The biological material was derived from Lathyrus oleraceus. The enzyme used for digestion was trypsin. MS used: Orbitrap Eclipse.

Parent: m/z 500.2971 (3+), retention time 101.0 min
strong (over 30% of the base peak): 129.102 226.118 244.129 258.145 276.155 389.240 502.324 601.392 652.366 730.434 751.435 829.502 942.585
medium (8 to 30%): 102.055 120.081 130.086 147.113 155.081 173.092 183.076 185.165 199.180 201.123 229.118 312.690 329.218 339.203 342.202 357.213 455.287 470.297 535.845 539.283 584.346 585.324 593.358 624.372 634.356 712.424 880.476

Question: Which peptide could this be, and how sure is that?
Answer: EAIDKIVEVLLEK
Probability: 0.99

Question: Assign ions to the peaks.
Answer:
* 147.113 = y1
* 276.155 = y2
* 389.240 = y3
* 502.324 = y4
* 601.392 = y5
* 730.434 = y6
* 829.502 = y7
* 942.585 = y8
* 535.845 = y9++
* 593.358 = y10++
* 129.102 = y1-H2O
* 130.086 = y1-NH3
* 258.145 = y2-H2O
* 712.424 = y6-H2O
* 183.076 = b2-H2O
* 539.283 = b5-H2O
* 652.366 = b6-H2O
* 751.435 = b7-H2O
* 880.476 = b8-H2O
* 102.055 = a1
* 173.092 = a2
* 201.123 = internal ID-CO
* 229.118 = internal ID
* 244.129 = internal DK
* 342.202 = internal IVE
* 357.213 = internal IDK
* 455.287 = internal EVLL
* 470.297 = internal IDKI

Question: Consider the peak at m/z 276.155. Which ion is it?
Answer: The ion observed at m/z 276.155 is y2. It represents the last 2 residues (EK), charge 1+.

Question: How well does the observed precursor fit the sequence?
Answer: Expected m/z 500.2957; deviation +2.7 ppm.